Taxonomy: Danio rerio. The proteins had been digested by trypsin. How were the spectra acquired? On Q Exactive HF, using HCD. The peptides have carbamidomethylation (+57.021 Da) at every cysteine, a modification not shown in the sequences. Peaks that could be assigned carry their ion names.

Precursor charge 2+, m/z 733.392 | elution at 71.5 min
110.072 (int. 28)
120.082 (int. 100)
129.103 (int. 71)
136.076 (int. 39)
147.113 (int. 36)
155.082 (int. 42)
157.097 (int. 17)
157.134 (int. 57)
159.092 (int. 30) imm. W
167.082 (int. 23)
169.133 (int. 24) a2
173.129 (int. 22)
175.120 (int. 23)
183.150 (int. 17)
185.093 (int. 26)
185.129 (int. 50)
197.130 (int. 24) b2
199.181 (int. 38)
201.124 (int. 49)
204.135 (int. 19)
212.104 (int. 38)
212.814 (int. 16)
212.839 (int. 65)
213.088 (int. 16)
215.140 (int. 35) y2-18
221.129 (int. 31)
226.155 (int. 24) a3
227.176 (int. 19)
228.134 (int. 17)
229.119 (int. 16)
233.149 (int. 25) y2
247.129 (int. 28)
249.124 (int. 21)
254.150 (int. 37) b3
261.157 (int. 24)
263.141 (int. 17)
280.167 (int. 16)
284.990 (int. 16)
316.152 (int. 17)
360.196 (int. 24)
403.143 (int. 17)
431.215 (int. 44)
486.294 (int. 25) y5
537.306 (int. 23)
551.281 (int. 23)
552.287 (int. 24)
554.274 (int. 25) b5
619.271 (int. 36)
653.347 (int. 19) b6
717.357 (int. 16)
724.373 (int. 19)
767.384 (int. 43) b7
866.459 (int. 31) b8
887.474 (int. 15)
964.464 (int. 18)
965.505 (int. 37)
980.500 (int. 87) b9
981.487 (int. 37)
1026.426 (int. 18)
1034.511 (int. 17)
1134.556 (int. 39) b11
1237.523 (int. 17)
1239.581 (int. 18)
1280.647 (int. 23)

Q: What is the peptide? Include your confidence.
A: VPGWNVNVNPGVLT, 99%

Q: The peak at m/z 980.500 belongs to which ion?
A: For m/z 980.500, the assignment is b9: the first 9 residues (VPGWNVNVN), charge 1+.

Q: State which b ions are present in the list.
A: b2, b3, b5, b6, b7, b8, b9 and b11.

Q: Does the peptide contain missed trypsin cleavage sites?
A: It has none.